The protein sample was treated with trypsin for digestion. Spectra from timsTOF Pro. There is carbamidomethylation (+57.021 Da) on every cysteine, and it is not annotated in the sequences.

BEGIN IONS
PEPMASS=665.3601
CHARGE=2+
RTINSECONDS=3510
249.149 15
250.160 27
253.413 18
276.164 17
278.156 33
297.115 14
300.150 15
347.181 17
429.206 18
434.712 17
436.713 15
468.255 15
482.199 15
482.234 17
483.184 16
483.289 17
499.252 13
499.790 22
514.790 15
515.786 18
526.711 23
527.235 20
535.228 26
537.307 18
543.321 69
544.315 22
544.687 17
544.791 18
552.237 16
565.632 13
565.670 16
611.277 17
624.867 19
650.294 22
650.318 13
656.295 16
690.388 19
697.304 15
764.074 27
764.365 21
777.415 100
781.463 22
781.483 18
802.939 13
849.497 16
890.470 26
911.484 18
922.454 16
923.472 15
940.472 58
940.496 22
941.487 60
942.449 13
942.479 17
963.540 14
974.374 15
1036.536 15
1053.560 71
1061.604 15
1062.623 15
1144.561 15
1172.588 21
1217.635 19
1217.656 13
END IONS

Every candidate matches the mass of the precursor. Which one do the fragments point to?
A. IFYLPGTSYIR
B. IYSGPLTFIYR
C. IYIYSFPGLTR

C, that is, IYIYSFPGLTR. Series b and y, matched ions: 1 for A, 1 for B and 7 for C.

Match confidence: high
Interpreted peaks:
y_7	777.415
y_9	1053.560
y_5	543.321
b_8	941.487
y_8	940.496
y_6	690.388
y_2	276.164
y_8-18	922.454
b_8-18	923.472
b_9-18	1036.536